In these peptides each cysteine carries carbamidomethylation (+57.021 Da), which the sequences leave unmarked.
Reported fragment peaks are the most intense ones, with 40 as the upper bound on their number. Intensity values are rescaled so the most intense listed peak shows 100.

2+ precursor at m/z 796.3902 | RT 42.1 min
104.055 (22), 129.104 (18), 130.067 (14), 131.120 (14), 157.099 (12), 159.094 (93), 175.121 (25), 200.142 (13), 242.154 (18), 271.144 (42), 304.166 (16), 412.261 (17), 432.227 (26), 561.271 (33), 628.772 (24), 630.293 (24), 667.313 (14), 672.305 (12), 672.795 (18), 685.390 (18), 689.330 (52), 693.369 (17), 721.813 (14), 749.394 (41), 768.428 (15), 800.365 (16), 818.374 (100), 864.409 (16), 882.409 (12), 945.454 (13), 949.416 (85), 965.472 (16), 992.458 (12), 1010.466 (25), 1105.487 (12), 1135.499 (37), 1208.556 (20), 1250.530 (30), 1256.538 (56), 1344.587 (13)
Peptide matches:
- GVNLNETDPNYDLK (90%)
Modified residues: none | Monoisotopic mass: 1590.7526 Da | Precursor error: +8.3 ppm | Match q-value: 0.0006 | Protein match: Anaerobic ribonucleoside-triphosphate reductase (nrdD, A0AAW9K2U6)
Identified fragments: 749.394 [y6], 965.472 [y8], 1208.556 [y10], 157.099 [b2], 271.144 [b3], 129.104 [a2]

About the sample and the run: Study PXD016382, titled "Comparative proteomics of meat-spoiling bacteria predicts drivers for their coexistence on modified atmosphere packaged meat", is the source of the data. Proteins were proteolysed with trypsin. The spectra come from Q Exactive HF-X, and fragmentation was by HCD.